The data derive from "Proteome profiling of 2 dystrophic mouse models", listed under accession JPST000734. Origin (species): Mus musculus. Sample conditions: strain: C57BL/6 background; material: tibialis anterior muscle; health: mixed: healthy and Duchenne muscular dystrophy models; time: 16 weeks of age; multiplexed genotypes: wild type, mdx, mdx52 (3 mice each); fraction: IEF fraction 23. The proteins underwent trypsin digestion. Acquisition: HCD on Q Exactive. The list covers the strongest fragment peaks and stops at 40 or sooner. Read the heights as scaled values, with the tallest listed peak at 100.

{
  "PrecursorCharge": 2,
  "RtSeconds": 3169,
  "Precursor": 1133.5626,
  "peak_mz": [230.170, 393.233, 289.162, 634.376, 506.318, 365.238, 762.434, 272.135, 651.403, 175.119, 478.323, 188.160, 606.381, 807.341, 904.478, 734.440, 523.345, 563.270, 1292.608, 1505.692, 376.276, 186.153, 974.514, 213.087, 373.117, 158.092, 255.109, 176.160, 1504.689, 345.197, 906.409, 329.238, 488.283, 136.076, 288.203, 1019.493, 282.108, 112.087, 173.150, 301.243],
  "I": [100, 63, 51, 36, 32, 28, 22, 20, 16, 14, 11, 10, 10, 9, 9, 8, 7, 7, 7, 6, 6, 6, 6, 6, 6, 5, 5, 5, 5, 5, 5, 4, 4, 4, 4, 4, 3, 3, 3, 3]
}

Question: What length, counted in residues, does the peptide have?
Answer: 17 residues in total.

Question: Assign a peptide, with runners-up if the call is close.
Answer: (tmt)-YLQQPDC(cam)LLVGTNMDNR
ID confidence: firm

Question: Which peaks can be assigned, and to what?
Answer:
- 230.170: whole tag
- 393.233: b1
- 289.162: y2
- 634.376: b3
- 506.318: b2
- 365.238: a1
- 762.434: b4
- 272.135: y2-NH3
- 175.119: y1
- 478.323: a2
- 606.381: a3
- 807.341: y7
- 734.440: a4
- 1292.608: y11
- 1505.692: y13 M+1
- 974.514: b6
- 213.087: int PD
- 373.117: int PDC(cam)
- 158.092: y1-NH3
- 1504.689: y13
- 906.409: y8
- 136.076: imm Y
- 1019.493: y9
- 112.087: imm R-NH3

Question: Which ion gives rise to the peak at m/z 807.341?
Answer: m/z 807.341 is assigned as y7, that is, the last 7 residues (GTNMDNR), charge 1+.

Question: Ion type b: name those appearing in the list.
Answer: b1, b2, b3, b4 and b6.